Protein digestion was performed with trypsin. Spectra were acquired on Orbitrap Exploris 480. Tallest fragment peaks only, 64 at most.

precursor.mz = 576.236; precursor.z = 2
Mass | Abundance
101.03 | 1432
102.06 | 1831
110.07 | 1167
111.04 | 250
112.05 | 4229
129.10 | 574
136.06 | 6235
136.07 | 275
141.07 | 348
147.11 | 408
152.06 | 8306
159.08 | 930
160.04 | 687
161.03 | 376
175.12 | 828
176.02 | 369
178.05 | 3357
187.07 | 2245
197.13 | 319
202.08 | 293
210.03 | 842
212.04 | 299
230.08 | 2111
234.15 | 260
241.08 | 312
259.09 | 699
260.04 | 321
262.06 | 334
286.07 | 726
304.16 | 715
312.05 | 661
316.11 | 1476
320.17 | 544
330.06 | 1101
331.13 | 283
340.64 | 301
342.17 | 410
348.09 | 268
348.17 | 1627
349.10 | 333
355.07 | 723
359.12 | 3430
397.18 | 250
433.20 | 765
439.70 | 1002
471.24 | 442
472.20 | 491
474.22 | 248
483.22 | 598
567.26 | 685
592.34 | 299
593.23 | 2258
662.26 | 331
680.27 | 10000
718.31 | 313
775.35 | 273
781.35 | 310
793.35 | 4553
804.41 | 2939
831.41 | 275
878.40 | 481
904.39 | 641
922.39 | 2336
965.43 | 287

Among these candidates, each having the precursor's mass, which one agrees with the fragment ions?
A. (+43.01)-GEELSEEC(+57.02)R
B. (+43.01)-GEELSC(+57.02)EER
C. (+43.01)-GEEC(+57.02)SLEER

Selected: B, (+43.01)-GEELSC(+57.02)EER. b and y ions matched to peaks: 11 for A, 13 for B and 9 for C.

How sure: strong
Assignments: b_1 (101.03), Imm-E (102.06), y_1 (175.12), a_2 (202.08), b_2 (230.08), y_2 (304.16), a_3 (331.13), y_5^2+ (340.64), b_3 (359.12), y_6^2+ (397.18), y_3 (433.20), b_4 (472.20), y_4 (593.23), y_5-18 (662.26), y_5 (680.27), y_6-18 (775.35), y_6 (793.35), y_7-18 (904.39), y_7 (922.39)